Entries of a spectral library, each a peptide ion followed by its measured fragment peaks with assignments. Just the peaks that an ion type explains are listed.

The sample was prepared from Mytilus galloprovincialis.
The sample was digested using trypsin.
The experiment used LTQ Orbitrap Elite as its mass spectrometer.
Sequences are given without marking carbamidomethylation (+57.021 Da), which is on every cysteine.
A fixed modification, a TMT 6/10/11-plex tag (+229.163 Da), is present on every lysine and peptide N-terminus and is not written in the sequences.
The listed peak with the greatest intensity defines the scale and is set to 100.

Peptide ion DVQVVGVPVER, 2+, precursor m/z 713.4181
572.323	100 b(3)
827.481	96 b(6)
175.119	87 y(1)
1081.637	83 y(10)
671.392	78 b(4)
345.197	73 b(1)
230.170	51 cleaved tag
483.256	50 y(4)-NH3
500.282	50 y(4)
770.463	38 b(5)
169.133	37 internal VP-CO
416.271	33 a(2)
444.265	32 b(2)
755.443	29 y(7)
982.562	25 y(9)
197.128	25 internal VP
228.133	24 internal VQ
854.507	20 y(8)
656.372	19 y(6)
287.135	19 y(2)-NH3
643.396	15 a(4)
544.329	14 a(3)
926.546	14 b(7)
158.092	13 y(1)-NH3
386.203	10 y(3)-NH3
326.171	9 internal PVE
256.165	9 internal VVG
200.139	8 internal VQ-CO
112.087	5 Imm-R-NH3
Estimated probability: 0.99

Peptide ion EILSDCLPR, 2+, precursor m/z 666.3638
787.440	100 b(5)
230.170	94 cleaved tag
545.286	74 y(4)
255.145	60 y(2)-NH3
359.213	49 b(1)
472.296	34 b(2)
585.380	33 b(3)
919.478	33 a(6)
272.172	31 y(2)
331.218	26 a(1)
175.119	25 y(1)
973.518	22 y(8)
947.469	20 b(6)
133.043	17 Imm-C(cam)
672.412	14 b(4)
860.433	12 y(7)
444.302	10 a(2)
112.087	9 Imm-R-NH3
363.099	8 internal SDC
747.347	7 y(6)
385.257	7 y(3)
368.228	5 y(3)-NH3
Estimated probability: 0.99